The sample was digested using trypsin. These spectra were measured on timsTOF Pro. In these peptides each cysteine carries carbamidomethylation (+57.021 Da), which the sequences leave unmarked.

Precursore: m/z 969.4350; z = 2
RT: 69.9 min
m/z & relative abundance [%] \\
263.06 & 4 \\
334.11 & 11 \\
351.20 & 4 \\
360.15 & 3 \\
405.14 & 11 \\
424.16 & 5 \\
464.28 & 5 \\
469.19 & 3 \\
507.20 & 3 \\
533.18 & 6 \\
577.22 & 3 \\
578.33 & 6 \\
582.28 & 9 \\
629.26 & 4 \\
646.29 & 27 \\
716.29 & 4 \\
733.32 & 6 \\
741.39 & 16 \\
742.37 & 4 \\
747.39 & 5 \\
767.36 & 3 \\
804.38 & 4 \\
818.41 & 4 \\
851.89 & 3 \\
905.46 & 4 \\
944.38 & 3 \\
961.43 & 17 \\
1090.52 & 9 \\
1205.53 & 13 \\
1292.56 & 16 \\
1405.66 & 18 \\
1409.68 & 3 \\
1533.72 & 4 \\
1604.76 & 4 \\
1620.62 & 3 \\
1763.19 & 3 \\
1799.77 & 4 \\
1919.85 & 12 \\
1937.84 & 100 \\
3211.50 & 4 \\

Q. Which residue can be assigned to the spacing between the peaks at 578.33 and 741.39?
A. Gap of 163.06 observed, consistent with residue mass 163.06 for tyrosine (Y).

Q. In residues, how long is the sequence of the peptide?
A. It has 17 residues.

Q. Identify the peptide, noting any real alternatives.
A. M[Oxidation]DAAQLSDEGYYNIFGK [high]

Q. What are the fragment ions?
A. {"b3": 334.11, "y3": 351.20, "b4": 405.14, "y4": 464.28, "y5": 578.33, "b6-CH4SO": 582.28, "b6-NH3": 629.26, "b6": 646.29, "b7-NH3": 716.29, "b7": 733.32, "y6": 741.39, "y13++": 767.36, "y9": 1090.52, "y10": 1205.53, "y11": 1292.56, "y12": 1405.66, "y13": 1533.72, "y14": 1604.76, "parent": 1937.84}